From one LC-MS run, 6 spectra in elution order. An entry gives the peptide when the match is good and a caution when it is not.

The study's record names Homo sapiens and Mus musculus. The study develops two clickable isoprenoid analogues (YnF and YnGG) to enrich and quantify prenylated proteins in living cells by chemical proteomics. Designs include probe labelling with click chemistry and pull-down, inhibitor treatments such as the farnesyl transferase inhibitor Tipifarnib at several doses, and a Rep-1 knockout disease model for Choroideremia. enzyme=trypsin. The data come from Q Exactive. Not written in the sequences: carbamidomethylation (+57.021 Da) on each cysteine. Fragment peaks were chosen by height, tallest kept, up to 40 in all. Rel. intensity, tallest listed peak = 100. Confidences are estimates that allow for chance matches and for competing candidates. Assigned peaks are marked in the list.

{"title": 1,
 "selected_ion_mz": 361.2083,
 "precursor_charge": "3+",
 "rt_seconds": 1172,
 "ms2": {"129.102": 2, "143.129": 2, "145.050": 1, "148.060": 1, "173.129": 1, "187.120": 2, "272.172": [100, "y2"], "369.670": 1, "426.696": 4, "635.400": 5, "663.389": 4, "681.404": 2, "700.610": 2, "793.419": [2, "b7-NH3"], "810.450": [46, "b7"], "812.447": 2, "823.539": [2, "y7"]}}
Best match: EEKGRLPPR
Assignment confidence: 45%
Runners-up: none in contention
Neutral mass: 1080.603 Da

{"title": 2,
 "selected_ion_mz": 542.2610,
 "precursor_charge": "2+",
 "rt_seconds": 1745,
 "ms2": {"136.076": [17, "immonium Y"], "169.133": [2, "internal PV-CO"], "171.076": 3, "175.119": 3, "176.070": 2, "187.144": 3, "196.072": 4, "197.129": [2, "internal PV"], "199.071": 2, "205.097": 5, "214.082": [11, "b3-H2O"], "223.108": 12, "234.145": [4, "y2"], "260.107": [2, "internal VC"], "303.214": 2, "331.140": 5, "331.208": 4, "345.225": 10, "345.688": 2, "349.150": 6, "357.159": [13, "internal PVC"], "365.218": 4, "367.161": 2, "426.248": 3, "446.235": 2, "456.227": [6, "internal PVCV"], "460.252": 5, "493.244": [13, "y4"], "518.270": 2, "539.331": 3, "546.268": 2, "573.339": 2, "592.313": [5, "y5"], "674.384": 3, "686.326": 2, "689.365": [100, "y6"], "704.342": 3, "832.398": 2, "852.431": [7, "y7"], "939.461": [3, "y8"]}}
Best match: GSSYPVCVSK
Assignment confidence: 99%
Runners-up: none in contention
Modifications: only the fixed ones
Neutral mass: 1082.507 Da

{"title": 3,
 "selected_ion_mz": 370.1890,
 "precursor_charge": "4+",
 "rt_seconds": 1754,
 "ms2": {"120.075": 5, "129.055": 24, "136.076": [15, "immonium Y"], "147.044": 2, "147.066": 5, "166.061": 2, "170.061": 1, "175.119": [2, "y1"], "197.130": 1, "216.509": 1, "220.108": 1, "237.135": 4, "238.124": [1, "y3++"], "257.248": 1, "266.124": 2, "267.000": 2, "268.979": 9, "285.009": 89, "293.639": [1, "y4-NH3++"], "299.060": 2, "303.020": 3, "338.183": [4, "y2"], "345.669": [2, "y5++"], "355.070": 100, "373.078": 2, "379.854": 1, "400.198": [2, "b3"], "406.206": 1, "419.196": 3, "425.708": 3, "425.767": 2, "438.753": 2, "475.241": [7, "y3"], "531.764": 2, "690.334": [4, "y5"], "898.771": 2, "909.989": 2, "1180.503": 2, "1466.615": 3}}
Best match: YVHQLFSQHYR
Assignment confidence: 90%
Runners-up: none in contention
Modifications: none
Neutral mass: 1476.727 Da

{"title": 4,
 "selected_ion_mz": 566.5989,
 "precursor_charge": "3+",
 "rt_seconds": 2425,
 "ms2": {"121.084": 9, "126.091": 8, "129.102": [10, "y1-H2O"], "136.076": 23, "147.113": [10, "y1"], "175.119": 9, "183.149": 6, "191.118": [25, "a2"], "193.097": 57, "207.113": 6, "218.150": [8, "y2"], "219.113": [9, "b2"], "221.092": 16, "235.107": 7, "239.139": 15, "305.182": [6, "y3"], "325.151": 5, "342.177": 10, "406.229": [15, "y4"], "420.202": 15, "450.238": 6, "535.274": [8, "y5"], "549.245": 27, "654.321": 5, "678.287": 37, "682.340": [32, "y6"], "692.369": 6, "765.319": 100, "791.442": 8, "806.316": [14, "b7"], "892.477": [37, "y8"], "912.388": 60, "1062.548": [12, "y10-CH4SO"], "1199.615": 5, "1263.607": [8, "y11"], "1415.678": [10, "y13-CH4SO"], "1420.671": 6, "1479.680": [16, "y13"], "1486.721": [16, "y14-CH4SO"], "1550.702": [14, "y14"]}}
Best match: FADTHSM[Oxidation]PLFETSAK
Assignment confidence: 99%
Runners-up: none in contention
Modifications: oxidation on M7
Neutral mass: 1696.775 Da

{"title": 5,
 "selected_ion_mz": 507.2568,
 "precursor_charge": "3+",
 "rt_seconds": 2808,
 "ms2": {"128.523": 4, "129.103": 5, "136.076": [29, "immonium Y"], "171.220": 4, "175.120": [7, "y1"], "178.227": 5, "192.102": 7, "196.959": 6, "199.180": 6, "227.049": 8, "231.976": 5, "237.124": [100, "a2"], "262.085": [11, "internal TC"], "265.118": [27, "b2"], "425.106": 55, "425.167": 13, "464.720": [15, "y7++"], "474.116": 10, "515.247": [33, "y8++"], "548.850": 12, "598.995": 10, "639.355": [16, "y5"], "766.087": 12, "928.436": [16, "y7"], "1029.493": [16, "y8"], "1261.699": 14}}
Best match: TYILTCEHDVLR
Assignment confidence: 90%
Runners-up: none in contention
Modifications: only the fixed ones
Neutral mass: 1518.749 Da

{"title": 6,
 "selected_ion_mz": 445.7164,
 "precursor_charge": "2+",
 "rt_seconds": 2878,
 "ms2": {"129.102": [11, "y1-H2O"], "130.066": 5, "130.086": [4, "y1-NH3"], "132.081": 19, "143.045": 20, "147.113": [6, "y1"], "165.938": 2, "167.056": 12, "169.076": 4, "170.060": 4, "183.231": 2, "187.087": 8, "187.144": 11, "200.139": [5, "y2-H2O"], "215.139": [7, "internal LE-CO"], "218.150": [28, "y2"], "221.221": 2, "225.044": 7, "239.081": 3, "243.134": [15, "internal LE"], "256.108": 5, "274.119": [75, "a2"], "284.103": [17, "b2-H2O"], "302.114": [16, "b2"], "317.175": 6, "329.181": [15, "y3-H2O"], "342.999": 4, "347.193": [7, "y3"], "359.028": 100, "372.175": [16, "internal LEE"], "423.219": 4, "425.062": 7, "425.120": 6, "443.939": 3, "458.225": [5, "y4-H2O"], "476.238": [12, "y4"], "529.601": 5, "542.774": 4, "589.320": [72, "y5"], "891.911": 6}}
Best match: DWLEEAK
Assignment confidence: 99%
Runners-up: none in contention
Modifications: none
Neutral mass: 889.418 Da